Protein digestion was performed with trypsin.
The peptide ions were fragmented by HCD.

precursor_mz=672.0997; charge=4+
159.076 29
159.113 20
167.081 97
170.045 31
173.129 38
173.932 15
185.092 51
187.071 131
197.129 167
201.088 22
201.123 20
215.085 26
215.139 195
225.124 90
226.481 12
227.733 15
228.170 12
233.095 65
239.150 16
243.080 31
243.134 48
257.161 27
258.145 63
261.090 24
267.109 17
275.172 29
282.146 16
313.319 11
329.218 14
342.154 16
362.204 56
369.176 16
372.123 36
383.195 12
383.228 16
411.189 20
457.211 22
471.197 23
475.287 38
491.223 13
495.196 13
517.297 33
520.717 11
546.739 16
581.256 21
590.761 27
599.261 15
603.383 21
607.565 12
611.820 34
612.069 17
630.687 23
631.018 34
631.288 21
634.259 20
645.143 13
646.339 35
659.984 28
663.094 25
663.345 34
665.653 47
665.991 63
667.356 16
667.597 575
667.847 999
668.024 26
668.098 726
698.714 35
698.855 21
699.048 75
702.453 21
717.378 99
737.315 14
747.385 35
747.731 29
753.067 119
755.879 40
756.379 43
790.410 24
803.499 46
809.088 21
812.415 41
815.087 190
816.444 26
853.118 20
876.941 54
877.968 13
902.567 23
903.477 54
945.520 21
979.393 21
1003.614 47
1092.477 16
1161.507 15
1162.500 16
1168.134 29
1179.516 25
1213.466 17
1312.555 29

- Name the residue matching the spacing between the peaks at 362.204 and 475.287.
  The difference is 113.083, which corresponds to leucine or isoleucine (L/I), residue mass 113.084.

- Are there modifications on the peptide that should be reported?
  No modification to report.

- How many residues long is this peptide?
  23 residues long.

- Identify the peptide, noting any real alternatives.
  ELGEYGFHEYTEVKTVTVKISQK
ID confidence: 0.99

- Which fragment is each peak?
  - 667.85: precursor-NH3++++
- 668.10: precursor-NH3++++ isotope
- 667.60: precursor-H2O++++
- 215.14: a2
- 815.09: y21+++
- 187.07: internal-GE
- 753.07: y19+++
- 225.12: b2-H2O
- 699.05: y18+++ isotope
- 258.15: y2-NH3
- 362.20: y3
- 243.13: b2
- 1003.61: y9
- 803.50: y7
- 475.29: y4
- 173.13: internal-TV-CO
- 698.71: y18+++
- 631.02: y16+++ isotope
- 159.08: internal-GE-CO
- 275.17: y2
- 257.16: y2-H2O
- 630.69: y16+++
- 471.20: internal-GFHE
- 902.57: y8
- 702.45: y6
- 945.52: y16++
- 603.38: y5
- 201.12: internal-TV
- 411.19: b4-H2O
- 267.11: internal-HE
- 282.15: b3-H2O
- 342.15: internal-GFH
- 329.22: internal-VKT
- 228.17: internal-VK
Probably mixed in: EMEINDHQLSVAELEQK, 3+, precursor 671.66. Ions: b2 261.09, y4 517.30, y5 646.34, y6 717.38, y7 816.44, y8 903.48